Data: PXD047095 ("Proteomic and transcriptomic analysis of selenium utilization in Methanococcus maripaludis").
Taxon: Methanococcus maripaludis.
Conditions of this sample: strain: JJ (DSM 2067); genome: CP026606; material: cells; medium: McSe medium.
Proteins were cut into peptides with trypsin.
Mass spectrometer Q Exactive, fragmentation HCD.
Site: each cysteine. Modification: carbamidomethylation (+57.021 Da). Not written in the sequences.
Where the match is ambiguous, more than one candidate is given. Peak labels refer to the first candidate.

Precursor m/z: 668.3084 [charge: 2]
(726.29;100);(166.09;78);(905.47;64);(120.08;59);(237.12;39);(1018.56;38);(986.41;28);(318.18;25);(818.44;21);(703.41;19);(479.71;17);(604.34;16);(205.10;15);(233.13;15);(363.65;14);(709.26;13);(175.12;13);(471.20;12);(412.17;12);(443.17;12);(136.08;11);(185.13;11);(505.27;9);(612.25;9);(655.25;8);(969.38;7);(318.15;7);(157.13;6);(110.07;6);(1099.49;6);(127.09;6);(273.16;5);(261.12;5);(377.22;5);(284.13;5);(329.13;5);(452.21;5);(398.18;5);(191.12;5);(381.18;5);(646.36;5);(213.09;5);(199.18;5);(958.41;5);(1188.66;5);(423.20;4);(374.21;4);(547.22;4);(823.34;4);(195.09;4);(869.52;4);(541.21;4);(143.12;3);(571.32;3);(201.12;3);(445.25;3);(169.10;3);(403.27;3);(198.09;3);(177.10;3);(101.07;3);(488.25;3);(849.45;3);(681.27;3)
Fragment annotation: 120.08 = imm. F; 136.08 = imm. Y; 157.13 = int. LA-CO; 166.09 = y1; 169.10 = b2; 185.13 = int. LA; 213.09 = int. PD; 233.13 = int. PY-CO; 237.12 = y2; 261.12 = int. PY; 284.13 = b3; 329.13 = int. PAC; 374.21 = int. PYL; 381.18 = b4; 443.17 = int. PACN; 445.25 = int. PYLA; 452.21 = b5; 488.25 = int. NPYL; 541.21 = int. PDPAC; 612.25 = b6; 655.25 = int. PDPACN; 709.26 = b7-NH3; 726.29 = b7; 823.34 = b8; 958.41 = a9; 969.38 = b9-NH3; 986.41 = b9; 1099.49 = b10
What it could be:
1. APDPACNPYLAF (0.99)
Chemical formula: C61H86N14O18S; Intensity explained: 55%; Cleavages seen: 10 of 11; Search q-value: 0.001; Source protein: Glutamine synthetase (glnA, O59648); Residues: 339-350; Measured neutral mass: 1334.602 Da; Termini: one end was not made by the enzyme; Residues the ladder does not order: A1-P2